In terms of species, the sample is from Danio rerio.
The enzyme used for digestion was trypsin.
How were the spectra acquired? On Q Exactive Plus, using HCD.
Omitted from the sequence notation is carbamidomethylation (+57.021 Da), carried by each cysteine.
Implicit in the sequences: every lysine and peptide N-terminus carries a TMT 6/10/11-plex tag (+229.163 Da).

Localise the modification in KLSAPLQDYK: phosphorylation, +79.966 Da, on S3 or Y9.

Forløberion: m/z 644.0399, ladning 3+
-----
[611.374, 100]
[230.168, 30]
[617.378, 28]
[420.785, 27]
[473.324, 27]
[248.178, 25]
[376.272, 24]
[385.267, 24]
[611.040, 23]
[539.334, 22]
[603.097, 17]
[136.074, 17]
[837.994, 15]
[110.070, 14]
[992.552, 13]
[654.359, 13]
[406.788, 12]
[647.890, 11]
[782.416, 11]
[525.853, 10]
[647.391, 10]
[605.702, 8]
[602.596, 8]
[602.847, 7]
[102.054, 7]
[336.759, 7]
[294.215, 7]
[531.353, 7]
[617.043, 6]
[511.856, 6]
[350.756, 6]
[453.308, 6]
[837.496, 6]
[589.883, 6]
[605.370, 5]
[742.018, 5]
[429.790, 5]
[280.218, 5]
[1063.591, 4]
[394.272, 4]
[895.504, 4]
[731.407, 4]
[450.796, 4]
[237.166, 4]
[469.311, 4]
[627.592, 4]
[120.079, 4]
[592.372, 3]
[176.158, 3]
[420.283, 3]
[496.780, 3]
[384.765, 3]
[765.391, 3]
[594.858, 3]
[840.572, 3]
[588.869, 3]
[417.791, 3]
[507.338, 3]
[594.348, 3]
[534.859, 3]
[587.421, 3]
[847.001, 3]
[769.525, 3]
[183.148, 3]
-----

Position of the modification: S3. Written out: KLS[Phospho]APLQDYK. Localization to S3 is in line with y2 at 539.334, y3 at 654.359 and y6 at 992.552; localization to Y9 is not.

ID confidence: 99%
Fragment annotation:
- 611.374: parent-H3PO4^3+
- 230.168: whole tag
- 420.785: b4-H3PO4^2+
- 376.272: y1
- 385.267: b3-H3PO4^2+
- 539.334: y2
- 136.074: Imm-Y
- 992.552: y6
- 654.359: y3
- 647.890: b8-H3PO4^2+ iso1
- 782.416: y4
- 525.853: b6-H3PO4^2+
- 647.391: b8-H3PO4^2+
- 294.215: b1^2+
- 350.756: b2^2+
- 589.883: b7-H3PO4^2+
- 1063.591: y7
- 895.504: y5
- 469.311: b5-H3PO4^2+
- 496.780: y6^2+
- 765.391: y4-NH3
- 587.421: b1
- 769.525: b3-H3PO4